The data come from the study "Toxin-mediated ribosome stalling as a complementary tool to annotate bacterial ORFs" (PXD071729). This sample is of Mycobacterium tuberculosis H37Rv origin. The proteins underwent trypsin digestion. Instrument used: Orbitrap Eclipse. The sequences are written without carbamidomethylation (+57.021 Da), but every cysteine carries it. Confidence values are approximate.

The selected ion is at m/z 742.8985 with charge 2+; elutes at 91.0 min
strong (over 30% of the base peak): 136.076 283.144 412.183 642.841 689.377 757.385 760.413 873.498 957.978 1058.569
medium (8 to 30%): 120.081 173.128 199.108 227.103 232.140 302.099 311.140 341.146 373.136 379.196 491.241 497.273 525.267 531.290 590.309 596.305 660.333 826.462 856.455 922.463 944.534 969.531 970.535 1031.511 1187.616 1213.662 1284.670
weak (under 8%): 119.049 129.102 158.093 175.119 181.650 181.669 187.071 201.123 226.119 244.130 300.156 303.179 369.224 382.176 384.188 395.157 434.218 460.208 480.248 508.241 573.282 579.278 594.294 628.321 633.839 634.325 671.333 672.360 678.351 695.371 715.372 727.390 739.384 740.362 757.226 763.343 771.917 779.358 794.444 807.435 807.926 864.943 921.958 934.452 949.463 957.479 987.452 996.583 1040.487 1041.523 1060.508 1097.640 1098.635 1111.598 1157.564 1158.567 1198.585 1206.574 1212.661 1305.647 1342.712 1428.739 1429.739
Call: SIPENAIAVVGMAGR
Confidence: 99%
Other contenders: none
Modifications: none
Elemental formula: C63H109N19O20S
Theoretical neutral mass: 1483.7817 Da
Precursor error: +0.5 ppm
Protein: Phenolphthiocerol/phthiocerol polyketide synthase subunit E (ppsE, P9WQE1)
Position in protein: 2-16
Measured neutral mass: 1483.782 Da
Residues the ladder does not order: S1-I2
Explained peaks: 760.41: y8, 873.50: y9, 1058.57: y11, 412.18: internal PENA, 642.84: y13(2+), 689.38: y7, 590.31: y6, 1284.67: y13, 491.24: y5, 341.15: internal PEN, 173.13: a2, 944.53: y10, 1187.62: y12, 525.27: internal PENAI, 596.31: internal PENAIA, 232.14: y2, 634.33: y13-NH3(2+), 175.12: y1, 573.28: y6-NH3, 201.12: b2, 434.22: y4, 594.29: b6-H2O, 633.84: y13-H2O(2+), 303.18: y3, 158.09: y1-NH3
Probably mixed in: YFADDALSEDKLVPEGIEGR [z=3] - 311.14: b2, 382.18: b3, 531.29: y5, 660.33: y6, 757.39: y7, 856.46: y8, 969.53: y9, 1212.66: y11, 1428.74: y13